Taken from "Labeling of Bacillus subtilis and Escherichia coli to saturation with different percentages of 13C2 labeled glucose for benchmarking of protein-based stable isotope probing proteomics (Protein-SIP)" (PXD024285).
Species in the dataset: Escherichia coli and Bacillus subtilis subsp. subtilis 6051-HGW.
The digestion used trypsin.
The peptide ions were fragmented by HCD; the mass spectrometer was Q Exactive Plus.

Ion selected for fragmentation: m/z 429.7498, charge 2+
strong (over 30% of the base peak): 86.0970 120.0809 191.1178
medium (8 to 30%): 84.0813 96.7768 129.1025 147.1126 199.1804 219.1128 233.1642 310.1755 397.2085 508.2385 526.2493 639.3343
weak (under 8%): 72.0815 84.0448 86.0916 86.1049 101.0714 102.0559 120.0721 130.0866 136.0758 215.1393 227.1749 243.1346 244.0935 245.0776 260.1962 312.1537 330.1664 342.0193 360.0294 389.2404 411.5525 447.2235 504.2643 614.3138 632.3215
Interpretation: LLQDELK
Posterior probability: 95%
Lower-ranked matches: none in contention
Chemical formula: C38H67N9O13
Calculated mass: 857.4858 Da
Error: -0.9 ppm
Intensity explained: 35%
Bond coverage: 5 of 6
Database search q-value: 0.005
Observed mass: 857.485 Da
Fragment matches: 147.1126 = y1, 260.1962 = y2, 389.2404 = y3, 504.2643 = y4, 632.3215 = y5, 227.1749 = b2, 129.1025 = y1-H2O, 130.0866 = y1-NH3, 614.3138 = y5-H2O, 199.1804 = a2, 84.0448 = imm E-H2O, 84.0813 = imm K-NH3, 86.0970 = imm L/I, 101.0714 = imm Q, 102.0559 = imm E